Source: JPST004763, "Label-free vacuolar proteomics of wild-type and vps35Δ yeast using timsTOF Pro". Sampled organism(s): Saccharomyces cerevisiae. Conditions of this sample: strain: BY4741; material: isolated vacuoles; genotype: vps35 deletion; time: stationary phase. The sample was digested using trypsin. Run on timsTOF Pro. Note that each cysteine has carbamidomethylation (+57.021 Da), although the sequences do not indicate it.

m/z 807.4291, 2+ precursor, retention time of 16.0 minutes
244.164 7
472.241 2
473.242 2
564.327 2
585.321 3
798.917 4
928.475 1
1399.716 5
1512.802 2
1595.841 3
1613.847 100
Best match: TLQELTHEVYGVPK (confidence 0.90)
Mods: none | Elemental formula: C73H116N18O23 | Calculated mass: 1612.8461 Da | Precursor mass error: -1.5 ppm | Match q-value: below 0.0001 | Organism: Saccharomyces cerevisiae
Ion assignments: 244.164 y2, 928.475 y8, 1399.716 y12, 1512.802 y13, 472.241 b4, 585.321 b5, 798.917 precursor-NH3²⁺, 1613.847 precursor